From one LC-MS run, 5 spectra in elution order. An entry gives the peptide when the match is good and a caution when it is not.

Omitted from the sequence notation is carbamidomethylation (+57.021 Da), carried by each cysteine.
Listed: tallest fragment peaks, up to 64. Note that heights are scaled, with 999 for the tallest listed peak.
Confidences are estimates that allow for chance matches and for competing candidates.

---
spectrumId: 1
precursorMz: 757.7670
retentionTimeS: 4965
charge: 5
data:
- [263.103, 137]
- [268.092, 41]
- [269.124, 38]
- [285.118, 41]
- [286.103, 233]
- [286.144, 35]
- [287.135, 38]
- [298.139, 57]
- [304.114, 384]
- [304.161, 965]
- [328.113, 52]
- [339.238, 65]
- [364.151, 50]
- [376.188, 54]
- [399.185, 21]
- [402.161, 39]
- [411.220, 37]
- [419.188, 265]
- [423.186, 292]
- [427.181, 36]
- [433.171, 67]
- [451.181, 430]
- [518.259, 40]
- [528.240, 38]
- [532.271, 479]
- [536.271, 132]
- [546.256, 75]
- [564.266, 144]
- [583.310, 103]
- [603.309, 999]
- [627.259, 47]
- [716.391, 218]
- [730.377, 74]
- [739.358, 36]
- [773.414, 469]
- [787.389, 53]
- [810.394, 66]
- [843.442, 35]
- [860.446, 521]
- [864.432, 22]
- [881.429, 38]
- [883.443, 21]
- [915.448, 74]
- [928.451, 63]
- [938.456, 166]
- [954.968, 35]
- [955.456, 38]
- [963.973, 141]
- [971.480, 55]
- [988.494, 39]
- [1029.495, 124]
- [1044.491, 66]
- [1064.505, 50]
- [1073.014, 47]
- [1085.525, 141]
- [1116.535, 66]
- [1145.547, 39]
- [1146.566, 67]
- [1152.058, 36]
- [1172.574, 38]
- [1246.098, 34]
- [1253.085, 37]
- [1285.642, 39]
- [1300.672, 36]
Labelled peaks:
| m/z | ion |
|---|---|
| 304.161 | y2 +ER |
| 419.188 | y3 +D |
| 532.271 | y4 +L |
| 603.309 | y5 +A |
| 716.391 | y6 +L |
| 773.414 | y7 +G |
| 860.446 | y8 +S |
| 304.114 | b3 +STD |
| 451.181 | b4 +F |
| 564.266 | b5 +I |
| 1146.566 | b10 |
| 287.135 | y2-NH3 |
| 402.161 | y3-NH3 |
| 971.480 | y9-NH3 |
| 286.103 | b3-H2O |
| 433.171 | b4-H2O |
| 546.256 | b5-H2O |
| 423.186 | a4 |
| 536.271 | a5 |
| 263.103 | internal DF |
| 328.113 | internal PDD |
| 339.238 | internal PIK |
| 364.151 | internal TDF |
| 376.188 | internal DFI |
| 427.181 | internal PDDV |
| 583.310 | internal PIKED |
| 627.259 | internal PDDVEA |
| 730.377 | internal PIKEDF |
Candidate: STDFIPIKEDFGQEKKPDDVEAMSSQSGLALDER as its M+2 isotope, medium or STDFIPIKEDFGQ[Deamidated]EKKPDDVEAMSSQSGLALDER as its M+1 isotope, very low
Deamidation and a 13C precursor both add about 1 Da.
Protein match: Microtubule associated protein 1B (MAP1B, A0ABI7Y8G7)

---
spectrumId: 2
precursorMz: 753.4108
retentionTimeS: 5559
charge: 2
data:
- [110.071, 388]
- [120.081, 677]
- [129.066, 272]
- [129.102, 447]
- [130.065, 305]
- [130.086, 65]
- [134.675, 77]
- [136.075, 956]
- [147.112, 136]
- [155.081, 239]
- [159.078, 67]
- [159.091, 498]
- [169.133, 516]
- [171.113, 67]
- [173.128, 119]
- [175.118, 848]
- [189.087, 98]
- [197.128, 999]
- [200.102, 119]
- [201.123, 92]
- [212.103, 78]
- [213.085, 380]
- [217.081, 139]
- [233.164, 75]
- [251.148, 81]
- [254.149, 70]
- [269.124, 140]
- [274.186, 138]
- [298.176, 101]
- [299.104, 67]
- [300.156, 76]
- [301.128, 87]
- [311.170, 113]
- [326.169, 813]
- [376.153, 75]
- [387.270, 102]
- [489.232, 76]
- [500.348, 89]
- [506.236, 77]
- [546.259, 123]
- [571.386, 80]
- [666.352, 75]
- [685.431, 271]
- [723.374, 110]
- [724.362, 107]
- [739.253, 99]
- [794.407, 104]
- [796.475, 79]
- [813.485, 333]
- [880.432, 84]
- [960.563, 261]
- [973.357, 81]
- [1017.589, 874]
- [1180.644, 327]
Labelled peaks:
| m/z | ion |
|---|---|
| 175.118 | y1 +R |
| 274.186 | y2 +V |
| 387.270 | y3 +L |
| 500.348 | y4 +L |
| 571.386 | y5 +A |
| 685.431 | y6 +N |
| 813.485 | y7 +Q |
| 960.563 | y8 +F |
| 1017.589 | y9 +G |
| 1180.644 | y10 +Y |
| 197.128 | b2 +[Delta:H(2)C(2)]-LG |
| 326.169 | b3 +E |
| 489.232 | b4 +Y |
| 546.259 | b5 +G |
| 169.133 | a2 |
| 298.176 | a3 |
| 120.081 | F immonium |
| 136.075 | Y immonium |
Candidate: [Delta:H(2)C(2)]-LGEYGFQNALLVR, fairly high
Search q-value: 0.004
Residues whose order the peaks leave open: L1-G2

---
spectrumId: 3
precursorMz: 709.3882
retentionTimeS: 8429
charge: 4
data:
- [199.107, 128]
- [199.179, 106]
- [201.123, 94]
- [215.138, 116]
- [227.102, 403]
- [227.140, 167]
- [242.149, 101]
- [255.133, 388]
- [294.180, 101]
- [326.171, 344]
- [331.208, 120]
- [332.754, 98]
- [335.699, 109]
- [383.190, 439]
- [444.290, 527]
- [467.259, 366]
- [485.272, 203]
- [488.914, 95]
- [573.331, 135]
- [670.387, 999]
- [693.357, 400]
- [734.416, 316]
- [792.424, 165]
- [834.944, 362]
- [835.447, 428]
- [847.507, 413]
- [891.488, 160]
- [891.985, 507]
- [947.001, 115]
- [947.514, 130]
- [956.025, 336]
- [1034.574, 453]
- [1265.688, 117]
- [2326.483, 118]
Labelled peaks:
| m/z | ion |
|---|---|
| 331.208 | y3 +GVR |
| 444.290 | y4 +L |
| 573.331 | y5 +E |
| 670.387 | y6 +P |
| 335.699 | y6++ |
| 834.944 | y15++ |
| 891.488 | y16++ +L |
| 956.025 | y17++ +Q[Deamidated] |
| 485.272 | b4 |
| 1265.688 | y11-NH3 |
| 947.001 | y17-H2O++ |
| 947.514 | y17-NH3++ |
| 467.259 | b4-H2O |
| 693.357 | b6-H2O |
| 792.424 | b7-H2O |
| 199.107 | internal PE-CO |
| 201.123 | internal LS |
| 227.102 | internal PE |
| 326.171 | internal VPE |
| 835.447 | y15++ isotope |
| 891.985 | y16++ isotope |
Candidate: EQKVPEVLQ[Deamidated]LSDALRDDILPELGVR as its M+1 isotope, medium or EQKVPEVLQLSDALRDDILPELGVR as its M+2 isotope, very low
Deamidation and a 13C precursor both add about 1 Da.
Protein match: Cysteine--tRNA ligase, cytoplasmic (CARS1, A0ABI7W6C8)

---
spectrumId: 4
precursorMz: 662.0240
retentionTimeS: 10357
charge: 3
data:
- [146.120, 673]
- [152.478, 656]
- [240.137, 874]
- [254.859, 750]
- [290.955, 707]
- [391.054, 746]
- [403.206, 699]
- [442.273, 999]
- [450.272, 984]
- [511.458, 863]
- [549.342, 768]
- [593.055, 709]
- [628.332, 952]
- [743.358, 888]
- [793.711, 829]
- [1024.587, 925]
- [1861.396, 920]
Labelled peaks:
| m/z | ion |
|---|---|
| 442.273 | y4 |
| 628.332 | y6 +GE |
| 743.358 | y7 +D |
| 240.137 | b2 +[Delta:H(2)C(2)]-VN |
| 450.272 | b4 +PI |
| 549.342 | b5 +V |
Candidate: [Delta:H(2)C(2)]-VNPIVFFDIAVDGEPLGR, low

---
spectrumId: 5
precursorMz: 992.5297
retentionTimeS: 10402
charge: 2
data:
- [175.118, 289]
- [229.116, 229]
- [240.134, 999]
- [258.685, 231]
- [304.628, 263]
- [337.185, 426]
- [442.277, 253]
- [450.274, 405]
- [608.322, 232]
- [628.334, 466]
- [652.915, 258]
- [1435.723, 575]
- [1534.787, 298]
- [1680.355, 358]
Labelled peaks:
| m/z | ion |
|---|---|
| 175.118 | y1 +R |
| 442.277 | y4 +PLG |
| 628.334 | y6 +GE |
| 1435.723 | y13 |
| 1534.787 | y14 +V |
| 240.134 | b2 +[Delta:H(2)C(2)]-VN |
| 337.185 | b3 +P |
| 450.274 | b4 +I |
| 229.116 | internal DI |
Candidate: [Delta:H(2)C(2)]-VNPIVFFDIAVDGEPLGR, low

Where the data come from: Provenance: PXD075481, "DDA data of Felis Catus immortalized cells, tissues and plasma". In terms of species, the sample is from Felis catus. Resource study building a PeptideAtlas of the domestic cat proteome from immortalized feline cell lines, several tissues and serum using DDA proteomics. Tissues come from a single healthy cat, acquired as technical replicate runs; the aim is identification coverage, not comparison between groups. The sample: material: brain tissue; health: healthy. Protease used: trypsin. The fragmentation method was HCD, and the measurements were made on Q Exactive HF.